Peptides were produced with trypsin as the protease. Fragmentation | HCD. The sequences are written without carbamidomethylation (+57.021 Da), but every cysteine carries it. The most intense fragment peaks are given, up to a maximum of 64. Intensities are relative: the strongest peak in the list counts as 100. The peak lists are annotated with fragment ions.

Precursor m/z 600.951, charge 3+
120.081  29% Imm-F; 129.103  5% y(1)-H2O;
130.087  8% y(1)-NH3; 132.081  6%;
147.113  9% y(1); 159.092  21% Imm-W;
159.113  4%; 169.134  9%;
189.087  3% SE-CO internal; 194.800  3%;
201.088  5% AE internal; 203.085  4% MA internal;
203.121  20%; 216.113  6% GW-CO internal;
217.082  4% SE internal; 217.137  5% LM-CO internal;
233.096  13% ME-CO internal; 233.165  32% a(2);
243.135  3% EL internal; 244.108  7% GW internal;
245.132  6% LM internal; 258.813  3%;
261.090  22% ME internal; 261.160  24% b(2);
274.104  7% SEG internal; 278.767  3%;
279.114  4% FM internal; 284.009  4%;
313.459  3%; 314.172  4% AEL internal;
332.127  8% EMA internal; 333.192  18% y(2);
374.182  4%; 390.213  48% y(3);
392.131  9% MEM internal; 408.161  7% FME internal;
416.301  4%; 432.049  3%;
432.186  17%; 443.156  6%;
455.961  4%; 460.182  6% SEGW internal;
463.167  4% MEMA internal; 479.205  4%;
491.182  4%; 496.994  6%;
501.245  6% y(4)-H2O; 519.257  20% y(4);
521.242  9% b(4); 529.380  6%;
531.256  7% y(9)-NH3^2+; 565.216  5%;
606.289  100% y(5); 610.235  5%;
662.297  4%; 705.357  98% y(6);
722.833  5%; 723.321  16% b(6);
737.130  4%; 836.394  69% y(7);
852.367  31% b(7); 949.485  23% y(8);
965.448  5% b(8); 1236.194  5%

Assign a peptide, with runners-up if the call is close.
#1 LFMEMAELMVSEGWK	99%

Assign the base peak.
The peak at m/z 606.289 comes from y(5), that is, the last 5 residues (SEGWK), charge 1+.